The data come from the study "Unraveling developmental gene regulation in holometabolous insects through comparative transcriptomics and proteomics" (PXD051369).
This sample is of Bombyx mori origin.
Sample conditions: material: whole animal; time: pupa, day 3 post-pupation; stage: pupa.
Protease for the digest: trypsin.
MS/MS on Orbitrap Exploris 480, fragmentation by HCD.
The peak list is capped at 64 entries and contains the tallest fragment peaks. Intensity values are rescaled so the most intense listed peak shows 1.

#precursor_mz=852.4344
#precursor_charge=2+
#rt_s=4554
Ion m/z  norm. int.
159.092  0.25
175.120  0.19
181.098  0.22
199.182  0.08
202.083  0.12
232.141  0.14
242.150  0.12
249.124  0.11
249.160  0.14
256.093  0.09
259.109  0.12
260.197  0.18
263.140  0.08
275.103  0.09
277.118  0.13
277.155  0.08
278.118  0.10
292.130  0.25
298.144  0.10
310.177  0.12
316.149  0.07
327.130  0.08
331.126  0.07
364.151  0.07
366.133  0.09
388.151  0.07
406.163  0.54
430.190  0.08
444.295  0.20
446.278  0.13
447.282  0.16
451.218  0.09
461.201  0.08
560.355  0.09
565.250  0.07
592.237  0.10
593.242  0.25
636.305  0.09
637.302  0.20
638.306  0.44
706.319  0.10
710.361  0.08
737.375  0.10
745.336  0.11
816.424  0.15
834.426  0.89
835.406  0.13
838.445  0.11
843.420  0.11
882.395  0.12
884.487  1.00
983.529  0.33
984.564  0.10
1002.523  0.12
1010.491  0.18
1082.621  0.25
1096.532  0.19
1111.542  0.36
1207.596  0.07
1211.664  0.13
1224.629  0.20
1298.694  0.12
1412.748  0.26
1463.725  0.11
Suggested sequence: YQNSEVVPVEN[Deamidated]GVIR - 0.95
Theoretical neutral mass: 1702.8526 Da
Precursor error: +1.0 ppm
Share of listed intensity explained: 25%
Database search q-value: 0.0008
Residues whose order the peaks leave open: Y1-Q2, P8-N11, G12-I14
Annotated peaks:
m/z 175.120: y1
m/z 275.103: b2-NH3
m/z 292.130: b2
m/z 316.149: int(SEV)
m/z 331.126: int(NSE)
m/z 444.295: y4
m/z 843.420: p-H2O++
m/z 884.487: y8
m/z 1082.621: y10
m/z 1211.664: y11
m/z 1298.694: y12
m/z 1412.748: y13